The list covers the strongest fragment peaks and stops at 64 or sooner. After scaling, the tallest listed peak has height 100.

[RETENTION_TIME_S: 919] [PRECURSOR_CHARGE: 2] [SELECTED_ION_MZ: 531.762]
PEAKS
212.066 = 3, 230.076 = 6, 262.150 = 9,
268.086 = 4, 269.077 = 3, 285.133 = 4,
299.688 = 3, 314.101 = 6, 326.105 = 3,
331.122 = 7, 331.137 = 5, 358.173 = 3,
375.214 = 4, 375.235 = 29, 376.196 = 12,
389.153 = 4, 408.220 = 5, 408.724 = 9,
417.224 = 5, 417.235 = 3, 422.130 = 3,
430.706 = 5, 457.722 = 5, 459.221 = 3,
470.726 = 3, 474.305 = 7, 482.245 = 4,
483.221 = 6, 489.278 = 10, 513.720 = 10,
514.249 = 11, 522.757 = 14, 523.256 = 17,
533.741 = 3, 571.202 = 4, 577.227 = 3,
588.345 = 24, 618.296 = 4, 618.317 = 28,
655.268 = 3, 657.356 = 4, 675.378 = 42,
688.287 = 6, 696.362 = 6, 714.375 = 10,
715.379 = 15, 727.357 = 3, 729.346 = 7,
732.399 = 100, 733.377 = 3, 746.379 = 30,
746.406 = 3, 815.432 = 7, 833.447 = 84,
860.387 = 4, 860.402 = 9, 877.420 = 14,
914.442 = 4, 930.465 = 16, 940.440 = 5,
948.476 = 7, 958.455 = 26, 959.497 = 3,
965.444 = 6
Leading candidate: NDTGSNVLSR, 0.99
PTMs: none
Intensity explained: 59%
Bond coverage: 8 of 9
From protein: TonB-dependent receptor protein (CCNA_00224, A0A0H3C698)
Residues: 96-105
Taxon: Caulobacter vibrioides
Annotated peaks: {"y2": 262.15, "y3": 375.24, "y4": 474.31, "y5": 588.35, "y6": 675.38, "y7": 732.40, "y8": 833.45, "y8^2": 417.22, "y9": 948.48, "b2": 230.08, "b3": 331.12, "b7": 688.29, "y7-NH3": 715.38, "y8-H2O": 815.43, "y8-H2O^2": 408.22, "y9-H2O": 930.47, "b2-H2O": 212.07, "b3-NH3": 314.10, "b6-H2O": 571.20, "parent-H2O^2": 522.76, "parent-NH3^2": 523.26, "internal-GSNV": 358.17}

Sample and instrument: This sample is of Caulobacter vibrioides NA1000 origin. Enzyme: trypsin. Instrument for these spectra: timsTOF Pro.